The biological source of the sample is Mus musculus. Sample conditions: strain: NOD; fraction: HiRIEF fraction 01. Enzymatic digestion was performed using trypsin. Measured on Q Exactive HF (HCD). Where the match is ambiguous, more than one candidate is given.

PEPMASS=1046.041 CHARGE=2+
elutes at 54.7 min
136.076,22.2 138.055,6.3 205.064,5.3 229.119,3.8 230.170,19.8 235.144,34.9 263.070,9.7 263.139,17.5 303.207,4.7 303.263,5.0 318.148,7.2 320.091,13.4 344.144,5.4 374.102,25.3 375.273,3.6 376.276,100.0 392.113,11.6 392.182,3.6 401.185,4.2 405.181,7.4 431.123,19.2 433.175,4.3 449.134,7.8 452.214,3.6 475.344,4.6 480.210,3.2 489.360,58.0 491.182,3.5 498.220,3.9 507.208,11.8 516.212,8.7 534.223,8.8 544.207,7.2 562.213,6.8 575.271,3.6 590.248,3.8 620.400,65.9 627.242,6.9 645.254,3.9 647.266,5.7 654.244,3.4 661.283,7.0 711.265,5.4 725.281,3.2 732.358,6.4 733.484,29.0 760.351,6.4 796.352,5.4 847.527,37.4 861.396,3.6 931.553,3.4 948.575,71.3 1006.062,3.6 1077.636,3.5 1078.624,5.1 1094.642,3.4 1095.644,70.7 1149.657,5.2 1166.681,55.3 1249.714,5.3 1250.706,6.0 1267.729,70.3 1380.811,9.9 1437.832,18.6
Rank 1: YVEDM[Oxidation]GLTAFTNLMIK[TMT6plex], secure, 99%
Modified residues: oxidation on M5 and a TMT 6/10/11-plex tag on K16 | Calculated mass: 2090.0631 Da | Bonds covered: 14 of 15 | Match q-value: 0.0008 | Protein: Murinoglobulin-1 (Mug1, P28665) | Position in protein: 660-675 | Taxon: Mus musculus | Measured neutral mass: 2090.067 Da
Annotation: 136.076 is immonium Y; 205.064 is internal-M[Oxidation]G; 229.119 is internal-VE; 230.170 is intact tag; 235.144 is a2+; 263.070 is internal-DM[Oxidation]; 263.139 is b2+; 318.148 is internal-M[Oxidation]GL; 320.091 is internal-DM[Oxidation]G; 344.144 is internal-VED; 374.102 is internal-EDM[Oxidation]-H2O; 376.276 is y1+; 392.113 is internal-EDM[Oxidation]; 392.182 is b3+; 433.175 is internal-DM[Oxidation]GL; 449.134 is internal-EDM[Oxidation]G; 489.360 is y2+; 491.182 is internal-VEDM[Oxidation]; 507.208 is b4+; 590.248 is b5-CH4SO+; 620.400 is y3+; 647.266 is b6-CH4SO+; 654.244 is b5+; 711.265 is b6+; 733.484 is y4+; 760.351 is b7-CH4SO+; 847.527 is y5+; 861.396 is b8-CH4SO+; 931.553 is y6-NH3+; 948.575 is y6+; 1077.636 is y7-H2O+; 1078.624 is y7-NH3+; 1095.644 is y7+; 1149.657 is y8-NH3+; 1166.681 is y8+; 1249.714 is y9-H2O+; 1250.706 is y9-NH3+; 1267.729 is y9+; 1380.811 is y10+; 1437.832 is y11+